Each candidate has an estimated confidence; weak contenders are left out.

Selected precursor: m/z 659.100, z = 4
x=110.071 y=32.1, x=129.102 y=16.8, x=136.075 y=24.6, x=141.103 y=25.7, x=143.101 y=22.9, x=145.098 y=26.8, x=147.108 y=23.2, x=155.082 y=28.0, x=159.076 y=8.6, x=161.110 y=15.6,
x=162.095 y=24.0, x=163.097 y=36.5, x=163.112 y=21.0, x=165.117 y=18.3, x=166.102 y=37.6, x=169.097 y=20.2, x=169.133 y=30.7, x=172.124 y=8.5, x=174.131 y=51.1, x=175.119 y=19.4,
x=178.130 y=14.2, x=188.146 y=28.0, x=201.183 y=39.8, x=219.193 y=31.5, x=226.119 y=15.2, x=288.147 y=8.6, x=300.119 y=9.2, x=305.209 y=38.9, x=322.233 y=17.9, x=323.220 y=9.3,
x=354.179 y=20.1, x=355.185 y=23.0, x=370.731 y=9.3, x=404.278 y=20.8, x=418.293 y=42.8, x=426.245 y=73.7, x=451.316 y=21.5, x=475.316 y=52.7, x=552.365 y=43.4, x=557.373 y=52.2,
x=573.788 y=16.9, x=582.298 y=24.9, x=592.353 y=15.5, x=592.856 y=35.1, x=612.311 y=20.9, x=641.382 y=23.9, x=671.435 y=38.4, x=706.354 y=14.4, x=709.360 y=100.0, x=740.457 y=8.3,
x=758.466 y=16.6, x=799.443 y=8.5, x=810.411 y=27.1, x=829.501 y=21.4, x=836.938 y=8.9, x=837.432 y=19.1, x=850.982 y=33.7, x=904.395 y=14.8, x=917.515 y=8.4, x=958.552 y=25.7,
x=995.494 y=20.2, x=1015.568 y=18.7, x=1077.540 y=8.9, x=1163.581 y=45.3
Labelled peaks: 175.119 is y1, 426.245 is y4, 612.311 is y6, 709.360 is y7, 355.185 is y7 2+, 810.411 is y8, 995.494 is y10, 1163.581 is y12, 582.298 is y12 2+, 418.293 is b1, 475.316 is b2, 671.435 is b4, 758.466 is b5, 829.501 is b6, 958.552 is b7, 1015.568 is b8, 573.788 is y12-NH3 2+, 740.457 is b5-H2O, 226.119 is int(PAG), 354.179 is int(PAGQ)
Likeliest peptide: [+304.2054]-LGPVSAEGTTGPVPAGQTPGEPGPR (99%)
Calculated monoisotopic mass: 2632.3763 Da
Explained intensity: 39%
Cleavages seen: 14 of 24
Measured neutral mass: 2632.371 Da
Order not shown by the fragments: P3-V4, T9-V13, P14-A15, G16-Q17, G20-E21, P22-P24

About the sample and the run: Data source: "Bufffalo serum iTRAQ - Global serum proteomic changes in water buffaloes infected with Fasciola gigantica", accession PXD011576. The sample was prepared from Bos taurus. Sample details: material: serum; extract: abundant protein depletion (ProteoMiner), tryptic peptides. Enzyme: trypsin. MS instrument: LTQ Orbitrap | fragmentation: HCD.